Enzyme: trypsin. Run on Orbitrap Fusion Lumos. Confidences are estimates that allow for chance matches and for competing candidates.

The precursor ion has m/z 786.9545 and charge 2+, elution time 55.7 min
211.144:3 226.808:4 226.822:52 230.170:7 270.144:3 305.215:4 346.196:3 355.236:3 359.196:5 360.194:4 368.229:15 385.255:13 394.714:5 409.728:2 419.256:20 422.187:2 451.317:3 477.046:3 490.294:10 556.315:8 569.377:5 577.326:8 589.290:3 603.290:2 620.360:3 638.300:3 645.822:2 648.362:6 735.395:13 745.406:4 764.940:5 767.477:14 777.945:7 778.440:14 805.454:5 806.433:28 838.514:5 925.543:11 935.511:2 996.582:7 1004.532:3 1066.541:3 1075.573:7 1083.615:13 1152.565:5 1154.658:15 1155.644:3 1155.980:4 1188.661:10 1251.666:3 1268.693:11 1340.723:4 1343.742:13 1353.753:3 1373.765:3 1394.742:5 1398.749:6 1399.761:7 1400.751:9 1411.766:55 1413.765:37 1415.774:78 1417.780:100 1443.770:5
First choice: [+304.2071]-NASASAPTALPLR
ID confidence: 0.99
Runners-up: nothing close
Chemical formula: C62[13C]7H118N18[15N]2O21
Monoisotopic mass: 1571.8956 Da
Explained intensity: 32%
Peaks accounted for: internal APT at 270.144, tag ion at 305.215, y3-NH3 at 368.229, y3 at 385.255, b1 at 419.256, b2 at 490.294, y5 at 569.377, b3 at 577.326, b4 at 648.362, b5 at 735.395, y7 at 767.477, parent-H2O^2 at 777.945, parent-NH3^2 at 778.440, b6 at 806.433, y8 at 838.514, y9 at 925.543, y10 at 996.582, b8 at 1004.532, b9 at 1075.573, y11 at 1083.615, y12 at 1154.658, b10 at 1188.661